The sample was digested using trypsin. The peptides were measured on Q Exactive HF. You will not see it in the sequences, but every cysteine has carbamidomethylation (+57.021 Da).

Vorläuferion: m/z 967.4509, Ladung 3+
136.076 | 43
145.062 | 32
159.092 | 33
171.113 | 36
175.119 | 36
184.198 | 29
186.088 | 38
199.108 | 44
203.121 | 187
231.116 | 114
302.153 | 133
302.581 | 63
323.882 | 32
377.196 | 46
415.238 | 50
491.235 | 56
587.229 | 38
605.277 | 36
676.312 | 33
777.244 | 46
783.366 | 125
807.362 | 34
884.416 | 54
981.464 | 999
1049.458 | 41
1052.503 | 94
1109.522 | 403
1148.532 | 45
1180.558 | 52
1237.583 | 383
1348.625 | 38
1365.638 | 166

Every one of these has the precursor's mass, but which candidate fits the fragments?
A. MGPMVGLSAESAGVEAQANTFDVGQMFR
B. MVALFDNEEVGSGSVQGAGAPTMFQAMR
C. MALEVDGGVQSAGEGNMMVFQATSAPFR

Answer: B (MVALFDNEEVGSGSVQGAGAPTMFQAMR). Series b and y, matched ions: 2 for A, 16 for B and 1 for C.

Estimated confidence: 0.99
Peak identities: 145.062 -> GS internal | 171.113 -> VA internal | 175.119 -> y1 | 186.088 -> QG internal | 199.108 -> PT internal | 203.121 -> a2 | 231.116 -> b2 | 302.153 -> b3 | 377.196 -> y3 | 415.238 -> b4 | 491.235 -> y8++ | 605.277 -> PTMFQ internal | 676.312 -> PTMFQA internal | 783.366 -> y6 | 884.416 -> y7 | 981.464 -> y8 | 1049.458 -> b9 | 1052.503 -> y9 | 1109.522 -> y10 | 1148.532 -> b10 | 1180.558 -> y11 | 1237.583 -> y12 | 1348.625 -> y13-NH3 | 1365.638 -> y13